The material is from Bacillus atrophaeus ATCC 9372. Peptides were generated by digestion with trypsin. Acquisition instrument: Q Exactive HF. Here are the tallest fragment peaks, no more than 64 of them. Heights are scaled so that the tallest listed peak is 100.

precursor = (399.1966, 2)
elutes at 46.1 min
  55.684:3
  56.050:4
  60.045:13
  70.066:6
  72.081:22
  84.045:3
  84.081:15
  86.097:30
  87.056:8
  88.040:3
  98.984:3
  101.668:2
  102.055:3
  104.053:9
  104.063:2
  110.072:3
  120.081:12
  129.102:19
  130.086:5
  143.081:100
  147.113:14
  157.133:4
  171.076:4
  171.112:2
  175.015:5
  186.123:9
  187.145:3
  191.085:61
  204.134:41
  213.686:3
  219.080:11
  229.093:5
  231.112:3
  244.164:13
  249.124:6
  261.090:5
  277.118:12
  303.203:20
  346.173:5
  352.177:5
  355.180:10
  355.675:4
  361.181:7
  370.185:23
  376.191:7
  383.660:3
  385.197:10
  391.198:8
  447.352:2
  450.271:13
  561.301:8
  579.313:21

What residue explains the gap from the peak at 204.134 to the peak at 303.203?
The gap equals 99.069 and corresponds to valine (V), which has a residue mass of 99.068.

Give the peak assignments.
a1 at 60.045; Imm-V at 72.081; Imm-E-H2O at 84.045; Imm-K-NH3 at 84.081; Imm-E at 102.055; Imm-M at 104.053; Imm-F at 120.081; y1-H2O at 129.102; y1-NH3 at 130.086; y1 at 147.113; y2-H2O at 186.123; a2 at 191.085; y2 at 204.134; b2 at 219.080; EF-CO internal at 249.124; ME internal at 261.090; EF internal at 277.118; y3 at 303.203; y4 at 450.271; y5-H2O at 561.301; y5 at 579.313

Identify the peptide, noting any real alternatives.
{"SMEFVGK": "secure, 99%"}

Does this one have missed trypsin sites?
Missed cleavages: none.

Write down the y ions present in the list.
y1, y2, y3, y4 and y5.

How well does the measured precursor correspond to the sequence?
The expected m/z is 399.1967, making the error -0.3 ppm.